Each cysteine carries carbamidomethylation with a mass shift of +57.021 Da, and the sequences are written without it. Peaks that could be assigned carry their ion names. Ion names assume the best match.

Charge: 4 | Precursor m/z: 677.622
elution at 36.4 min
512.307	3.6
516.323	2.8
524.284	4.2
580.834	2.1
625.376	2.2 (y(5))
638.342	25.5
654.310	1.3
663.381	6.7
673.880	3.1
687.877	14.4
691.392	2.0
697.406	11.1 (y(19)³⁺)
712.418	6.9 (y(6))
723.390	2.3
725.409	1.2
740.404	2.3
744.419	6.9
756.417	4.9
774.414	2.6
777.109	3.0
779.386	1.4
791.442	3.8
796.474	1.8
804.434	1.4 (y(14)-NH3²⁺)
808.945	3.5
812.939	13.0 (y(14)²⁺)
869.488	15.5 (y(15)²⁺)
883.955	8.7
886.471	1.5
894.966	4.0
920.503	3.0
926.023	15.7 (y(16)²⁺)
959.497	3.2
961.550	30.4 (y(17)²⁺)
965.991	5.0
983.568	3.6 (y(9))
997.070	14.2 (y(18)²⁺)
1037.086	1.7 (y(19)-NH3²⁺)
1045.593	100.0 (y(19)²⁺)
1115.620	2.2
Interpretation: SNIVGM[Oxidation]PAALLLQREDATVSIIHSR - probable, 90%
Modifications: oxidation on M6
Elemental formula: C116H199N35O37S
Calculated monoisotopic mass: 2706.4487 Da
Explained intensity: 63%
Backbone bonds with an ion: 9 of 24
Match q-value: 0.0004
Measured neutral mass: 2706.459 Da
Stretches of unproven order: S1-M6, L12-D16, A17-V19, I21-R25

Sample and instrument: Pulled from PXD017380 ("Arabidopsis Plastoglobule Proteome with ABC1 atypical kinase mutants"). Biological source: Arabidopsis thaliana. Conditions of this sample: strain: Col-0; time: 2.5 weeks growth; medium: soil, 16 hour photoperiod. Digestion of the proteins employed trypsin. Instrument | Q Exactive.